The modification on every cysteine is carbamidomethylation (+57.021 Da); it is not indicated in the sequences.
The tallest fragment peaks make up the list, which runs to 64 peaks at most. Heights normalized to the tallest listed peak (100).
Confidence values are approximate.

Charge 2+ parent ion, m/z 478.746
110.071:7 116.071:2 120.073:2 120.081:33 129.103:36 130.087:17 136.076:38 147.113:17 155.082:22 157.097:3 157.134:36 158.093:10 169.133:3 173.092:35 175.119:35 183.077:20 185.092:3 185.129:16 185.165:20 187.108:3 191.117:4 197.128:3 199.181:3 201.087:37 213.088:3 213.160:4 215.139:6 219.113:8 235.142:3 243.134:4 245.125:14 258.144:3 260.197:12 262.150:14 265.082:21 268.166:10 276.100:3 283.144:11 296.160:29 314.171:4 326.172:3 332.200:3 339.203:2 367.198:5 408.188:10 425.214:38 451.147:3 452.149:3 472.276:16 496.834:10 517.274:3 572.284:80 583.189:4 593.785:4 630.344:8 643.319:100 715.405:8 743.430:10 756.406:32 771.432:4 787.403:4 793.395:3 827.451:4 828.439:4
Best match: EALAFYSR
Estimated confidence: confident, 99%
Other candidates: none found
PTMs: none
Theoretical neutral mass: 955.4763 Da
Explained intensity: 66%
Bonds covered: 6 of 7
Stretches of unproven order: E1-A2
Peak identities: 120.081 is imm(F); 136.076 is imm(Y); 157.134 is int AL-CO; 158.093 is y1-NH3; 173.092 is a2; 175.119 is y1; 183.077 is b2-H2O; 185.129 is int AL; 191.117 is int AF-CO; 201.087 is b2; 219.113 is int AF; 245.125 is y2-NH3; 262.150 is y2; 296.160 is b3-H2O; 314.171 is b3; 332.200 is int LAF; 367.198 is b4-H2O; 408.188 is y3-NH3; 425.214 is y3; 572.284 is y4; 643.319 is y5; 756.406 is y6

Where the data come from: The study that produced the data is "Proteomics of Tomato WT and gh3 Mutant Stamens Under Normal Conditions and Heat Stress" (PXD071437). The sample under study is from Solanum lycopersicum. Protein digestion was performed with trypsin. Instrument: Q Exactive.